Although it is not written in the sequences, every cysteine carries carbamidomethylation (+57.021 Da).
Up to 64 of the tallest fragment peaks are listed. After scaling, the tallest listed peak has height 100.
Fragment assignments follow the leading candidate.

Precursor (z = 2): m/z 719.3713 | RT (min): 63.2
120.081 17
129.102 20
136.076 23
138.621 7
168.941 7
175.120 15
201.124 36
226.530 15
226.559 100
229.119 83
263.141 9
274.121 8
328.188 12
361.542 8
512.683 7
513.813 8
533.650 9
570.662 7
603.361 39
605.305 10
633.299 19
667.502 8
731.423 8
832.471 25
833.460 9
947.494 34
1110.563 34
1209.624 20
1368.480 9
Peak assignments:
- 120.081: imm. F
- 136.076: imm. Y
- 175.120: y1
- 201.124: a2
- 229.119: b2
- 263.141: VY internal
- 328.188: b3
- 603.361: y5
- 731.423: y6
- 832.471: y7
- 947.494: y8
- 1110.563: y9
- 1209.624: y10
Assignment: VEVYDTQPAFLR (99%)
Mods: none
Chemical formula: C66H100N16O20
Calculated monoisotopic mass: 1436.7300 Da
Mass error: -1.3 ppm
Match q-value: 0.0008
Protein: Pyridoxamine 5'-phosphate oxidase Alr4036 family FMN-binding domain-containing protein (FOMPIDRAFT_1042770, S8E380)
Measured neutral mass: 1436.728 Da

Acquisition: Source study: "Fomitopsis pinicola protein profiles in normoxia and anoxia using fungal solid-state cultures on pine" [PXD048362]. Sample species: Fomitopsis pinicola. Proteins were digested with trypsin. For these measurements the instrument was Orbitrap Exploris 480.